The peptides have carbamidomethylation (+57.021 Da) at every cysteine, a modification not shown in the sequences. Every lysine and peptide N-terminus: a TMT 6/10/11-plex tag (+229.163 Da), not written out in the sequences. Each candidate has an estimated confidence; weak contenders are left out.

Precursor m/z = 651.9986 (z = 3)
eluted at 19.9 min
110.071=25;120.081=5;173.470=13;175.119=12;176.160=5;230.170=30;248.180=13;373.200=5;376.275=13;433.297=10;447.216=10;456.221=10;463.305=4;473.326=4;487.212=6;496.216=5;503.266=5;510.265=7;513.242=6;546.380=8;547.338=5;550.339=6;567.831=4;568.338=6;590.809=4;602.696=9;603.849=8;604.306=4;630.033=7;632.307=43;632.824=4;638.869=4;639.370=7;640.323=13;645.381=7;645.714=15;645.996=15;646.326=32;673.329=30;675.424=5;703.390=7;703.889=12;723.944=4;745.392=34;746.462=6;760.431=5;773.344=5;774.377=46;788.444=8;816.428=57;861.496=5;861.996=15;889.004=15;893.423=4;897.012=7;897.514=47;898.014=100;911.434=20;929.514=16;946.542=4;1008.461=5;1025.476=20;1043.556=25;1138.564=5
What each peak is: y1 175.12 | y4 510.27 | y5 673.33 | y6 774.38 | y7 911.43 | y7²⁺ 456.22 | y8 1025.48 | y8²⁺ 513.24 | y9 1138.56 | b3 503.27 | b4 632.31 | b5 745.39 | b6 816.43 | b7 929.51 | b8 1043.56 | b9²⁺ 590.81 | y7-H2O 893.42 | y7-H2O²⁺ 447.22 | b10-NH3²⁺ 632.82 | precursor-H2O³⁺ 646.00 | precursor-NH3³⁺ 646.33 | imm. H 110.07 | imm. F 120.08 | whole tag 230.17
Best hit: DGTELALNHTYTFSR
Confidence: 99%
Also possible: none close
PTMs: only the fixed ones | Formula: C83[13C]4H133N22[15N]O28 | Share of listed intensity explained: 52% | Bonds covered: 10 of 14 | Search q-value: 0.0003 | Protein match: Polynucleotide 5'-hydroxyl-kinase GRC3 (CLP1, G0S6Z7) | Residues: 52-66 | Precursor neutral mass: 1952.974 Da | Order taken from the database: D1-T3, T12-S14

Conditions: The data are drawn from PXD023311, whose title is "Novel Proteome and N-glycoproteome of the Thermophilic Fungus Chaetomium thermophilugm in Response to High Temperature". Sample: Thermochaetoides thermophila. Sample conditions: strain: CGMCC 3.17990; material: mycelium; medium: CCM medium; time: 3 days growth; temperature: 30, 50 and 55 °C mixed in one TMT set; fraction: 1. Digestion enzyme: trypsin. Recorded with HCD fragmentation (instrument: Q Exactive Plus).